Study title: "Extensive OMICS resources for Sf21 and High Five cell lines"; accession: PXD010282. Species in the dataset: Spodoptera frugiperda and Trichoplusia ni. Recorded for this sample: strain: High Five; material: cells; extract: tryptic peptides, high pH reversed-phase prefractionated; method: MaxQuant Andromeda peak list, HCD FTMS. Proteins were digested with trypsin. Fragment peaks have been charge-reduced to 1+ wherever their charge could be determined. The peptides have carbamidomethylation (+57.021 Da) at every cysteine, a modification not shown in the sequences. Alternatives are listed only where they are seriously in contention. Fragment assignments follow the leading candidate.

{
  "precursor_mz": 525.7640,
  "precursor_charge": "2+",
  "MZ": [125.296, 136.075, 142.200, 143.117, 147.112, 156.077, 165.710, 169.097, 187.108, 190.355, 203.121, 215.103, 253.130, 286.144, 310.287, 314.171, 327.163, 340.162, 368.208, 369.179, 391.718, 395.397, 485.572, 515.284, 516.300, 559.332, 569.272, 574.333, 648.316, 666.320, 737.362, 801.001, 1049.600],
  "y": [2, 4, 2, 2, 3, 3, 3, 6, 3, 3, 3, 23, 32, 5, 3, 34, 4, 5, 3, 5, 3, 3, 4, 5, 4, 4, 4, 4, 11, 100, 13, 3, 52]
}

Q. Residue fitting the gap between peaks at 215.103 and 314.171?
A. The difference is 99.068, which corresponds to valine (V), residue mass 99.068.

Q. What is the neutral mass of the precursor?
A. Neutral mass: 1049.513 Da; formula: (m/z − 1.00728) × 2.

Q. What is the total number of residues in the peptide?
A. Residue count: 11.

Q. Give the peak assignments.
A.
m/z 156.08: y(1)+ +H
m/z 253.13: y(2)+ +P
m/z 340.16: y(3)+ +S
m/z 569.27: y(6)+ +SAA
m/z 666.32: y(7)+ +P
m/z 737.36: y(8)+ +A
m/z 369.18: y(8)++
m/z 215.10: b(2)+ +VD
m/z 314.17: b(3)+ +V
m/z 648.32: y(7)-H2O+
m/z 187.11: a(2)+
m/z 169.10: int. AP

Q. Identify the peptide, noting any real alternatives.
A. VDVAPSAASPH
Reliability: 0.99

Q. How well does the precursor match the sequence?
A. The calculated value is m/z 525.7644, and the resulting error is -0.7 ppm.

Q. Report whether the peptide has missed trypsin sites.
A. The peptide contains none.